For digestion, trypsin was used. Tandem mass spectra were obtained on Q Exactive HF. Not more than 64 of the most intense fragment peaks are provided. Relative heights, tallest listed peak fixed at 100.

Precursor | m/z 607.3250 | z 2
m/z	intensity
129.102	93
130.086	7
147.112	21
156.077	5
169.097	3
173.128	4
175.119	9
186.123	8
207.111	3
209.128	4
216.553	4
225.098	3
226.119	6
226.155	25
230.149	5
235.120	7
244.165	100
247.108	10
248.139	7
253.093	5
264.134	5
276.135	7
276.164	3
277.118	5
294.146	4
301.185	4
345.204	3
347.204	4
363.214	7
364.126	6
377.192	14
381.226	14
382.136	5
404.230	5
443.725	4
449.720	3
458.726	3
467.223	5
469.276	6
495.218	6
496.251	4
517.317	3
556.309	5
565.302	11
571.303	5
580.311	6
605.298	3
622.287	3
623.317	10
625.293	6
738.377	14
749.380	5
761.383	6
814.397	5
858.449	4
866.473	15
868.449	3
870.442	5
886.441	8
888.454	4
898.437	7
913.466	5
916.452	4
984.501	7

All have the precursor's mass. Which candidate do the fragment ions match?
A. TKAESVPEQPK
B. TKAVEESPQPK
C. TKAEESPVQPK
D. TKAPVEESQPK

Option B, TKAVEESPQPK. Count of matched b and y ions: 6 for A, 9 for B, 6 for C and 6 for D.

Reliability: near certain
Assignments: y1 = 147.112, y2 = 244.165, y4 = 469.276, y5 = 556.309, y7 = 814.397, y8 = 913.466, y9 = 984.501, b2 = 230.149, b3 = 301.185, y1-H2O = 129.102, y1-NH3 = 130.086, y2-H2O = 226.155